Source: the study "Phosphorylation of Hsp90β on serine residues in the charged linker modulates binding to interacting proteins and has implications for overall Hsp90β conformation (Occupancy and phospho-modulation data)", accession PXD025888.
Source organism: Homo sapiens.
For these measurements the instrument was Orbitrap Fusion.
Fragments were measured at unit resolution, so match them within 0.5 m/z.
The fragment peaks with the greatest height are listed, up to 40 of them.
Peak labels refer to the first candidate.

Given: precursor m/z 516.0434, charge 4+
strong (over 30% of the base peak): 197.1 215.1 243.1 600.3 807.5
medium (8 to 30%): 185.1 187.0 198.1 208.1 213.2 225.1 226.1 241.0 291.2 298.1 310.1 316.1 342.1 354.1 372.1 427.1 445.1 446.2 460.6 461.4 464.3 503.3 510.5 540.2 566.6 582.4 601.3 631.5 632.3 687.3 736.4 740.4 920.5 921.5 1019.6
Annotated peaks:
* 291.2 = y2
* 503.3 = y4
* 600.3 = y5
* 736.4 = y6
* 807.5 = y7
* 920.5 = y8
* 1019.6 = y9
* 510.5 = y9^2
* 631.5 = y11^2
* 243.1 = b2
* 372.1 = b3
* 687.3 = b6
* 582.4 = y5-H2O
* 225.1 = b2-H2O
* 354.1 = b3-H2O
* 540.2 = b5-H2O
* 215.1 = a2
* 601.3 = y5 iso1
* 921.5 = y8 iso1
First choice: EIEGEEIEIVLAK(+8.01)PPDK(+8.01)K(+8.01) - confident
PTMs: a heavy SILAC label on K13, a heavy SILAC label on K17 and a heavy SILAC label on K18
Molecular formula: C73[13C]18H153N15[15N]6O31
Monoisotopic mass: 2060.1467 Da
Mass error: -1.1 ppm
Protein's organism: Homo sapiens
Neutral mass: 2060.144 Da
Residues whose order the peaks leave open: E1-I2, G4-E6, E8-I9, P15-D16